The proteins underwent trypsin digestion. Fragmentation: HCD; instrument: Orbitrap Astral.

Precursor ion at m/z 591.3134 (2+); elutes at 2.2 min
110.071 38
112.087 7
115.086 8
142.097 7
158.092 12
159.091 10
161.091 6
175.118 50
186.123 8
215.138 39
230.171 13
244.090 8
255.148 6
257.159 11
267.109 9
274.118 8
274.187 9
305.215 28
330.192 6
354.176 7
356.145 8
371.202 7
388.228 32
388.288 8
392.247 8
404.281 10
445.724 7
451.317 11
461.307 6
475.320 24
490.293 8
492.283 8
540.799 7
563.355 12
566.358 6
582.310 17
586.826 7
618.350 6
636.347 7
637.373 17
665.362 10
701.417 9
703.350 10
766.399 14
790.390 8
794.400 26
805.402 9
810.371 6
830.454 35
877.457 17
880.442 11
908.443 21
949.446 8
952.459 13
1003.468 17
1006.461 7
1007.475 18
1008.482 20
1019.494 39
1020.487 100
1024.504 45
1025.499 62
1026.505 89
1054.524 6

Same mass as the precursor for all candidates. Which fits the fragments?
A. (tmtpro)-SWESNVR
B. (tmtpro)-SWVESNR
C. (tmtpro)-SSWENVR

Choice C, (tmtpro)-SSWENVR.

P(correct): 99%
Matched peaks: 112.087 = immonium R-NH3, 158.092 = y1-NH3, 159.091 = immonium W, 175.118 = y1, 257.159 = y2-NH3, 274.187 = y2, 305.215 = cleaved tag, 371.202 = y3-NH3, 388.228 = y3, 392.247 = b1, 582.310 = precursor-H2O++, 637.373 = a3, 665.362 = b3, 703.350 = y5, 790.390 = y6, 794.400 = b4, 880.442 = a5, 908.443 = b5